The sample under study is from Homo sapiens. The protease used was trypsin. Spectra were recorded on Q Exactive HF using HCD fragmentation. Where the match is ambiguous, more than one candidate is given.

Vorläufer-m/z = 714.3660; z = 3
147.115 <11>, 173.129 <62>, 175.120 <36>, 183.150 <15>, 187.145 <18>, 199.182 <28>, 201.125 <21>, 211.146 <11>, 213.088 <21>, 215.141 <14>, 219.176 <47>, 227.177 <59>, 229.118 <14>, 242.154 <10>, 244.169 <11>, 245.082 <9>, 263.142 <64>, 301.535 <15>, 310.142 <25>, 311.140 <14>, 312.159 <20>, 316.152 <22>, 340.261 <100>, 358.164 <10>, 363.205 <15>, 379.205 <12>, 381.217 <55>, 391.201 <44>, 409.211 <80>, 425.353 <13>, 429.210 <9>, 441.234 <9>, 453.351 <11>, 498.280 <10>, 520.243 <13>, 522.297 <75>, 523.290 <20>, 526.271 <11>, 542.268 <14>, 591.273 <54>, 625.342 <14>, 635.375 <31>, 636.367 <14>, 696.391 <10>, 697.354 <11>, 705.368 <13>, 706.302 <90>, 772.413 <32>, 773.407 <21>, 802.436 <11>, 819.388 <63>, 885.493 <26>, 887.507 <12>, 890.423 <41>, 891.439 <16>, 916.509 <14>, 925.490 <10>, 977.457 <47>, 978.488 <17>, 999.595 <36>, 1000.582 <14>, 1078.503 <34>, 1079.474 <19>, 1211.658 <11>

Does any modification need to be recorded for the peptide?
Yes: cyclisation to pyroglutamate on the N-terminus.

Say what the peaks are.
175.120: y1
310.142: b3
340.261: int. LIL
358.164: int. LDE
381.217: a4
391.201: y3
409.211: b4
520.243: y4
522.297: b5
591.273: y5
635.375: b6
706.302: y6
819.388: y7
890.423: y8
977.457: y9
1078.503: y10

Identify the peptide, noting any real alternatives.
{"[-17.0265]-QPTVLILDEATSALDAESER": "high, 99%"}

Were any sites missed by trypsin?
There are none.

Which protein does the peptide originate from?
Mitochondrial potassium channel ATP-binding subunit (ABCB8, Q9NUT2), residues 629 to 648.